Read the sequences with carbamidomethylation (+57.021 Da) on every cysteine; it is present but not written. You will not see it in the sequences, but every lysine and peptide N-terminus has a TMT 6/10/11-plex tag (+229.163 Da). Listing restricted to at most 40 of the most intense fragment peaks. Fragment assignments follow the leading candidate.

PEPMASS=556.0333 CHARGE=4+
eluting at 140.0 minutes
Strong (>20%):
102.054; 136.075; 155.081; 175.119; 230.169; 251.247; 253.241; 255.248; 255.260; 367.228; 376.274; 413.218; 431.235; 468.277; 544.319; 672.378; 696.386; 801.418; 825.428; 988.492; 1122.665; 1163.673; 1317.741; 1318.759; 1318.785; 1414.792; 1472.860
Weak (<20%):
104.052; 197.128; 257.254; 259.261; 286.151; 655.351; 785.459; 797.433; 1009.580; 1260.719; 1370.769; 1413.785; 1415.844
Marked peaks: 825.43 [b5]; 136.08 [imm. Y]; 696.39 [b4]; 988.49 [b6]; 230.17 [intact tag]; 801.42 [y6]; 544.32 [y4]; 367.23 [b1]; 468.28 [b2]; 672.38 [y5]; 175.12 [y1]; 102.05 [imm. E]; 431.24 [y3]; 413.22 [b5^2]; 797.43 [a5]; 655.35 [y5-NH3]; 104.05 [imm. M]; 286.15 [y2-NH3]
Potential peptides: {"HTIDEYMTSLEQLQQR": "99%"}
PTMs: only the fixed ones
Calculated mass: 2220.1048 Da
Precursor mass error: -0.3 ppm
Backbone bonds with an ion: 10 of 15
Protein: VWFD domain-containing protein (MGAL_10B092382A, A0A8B6HNF8)
Species: Mytilus galloprovincialis

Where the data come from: Sample source (organism): Mytilus galloprovincialis. Experimental condition: material: oocytes; multiplexed conditions: seawater control, DMSO 1.5 M, ethylene glycol 1.5 M, each cryoprotectant with flash freezing or monitored slow freezing; fraction: 5. Proteolytic enzyme: trypsin. For these measurements the instrument was LTQ Orbitrap Elite.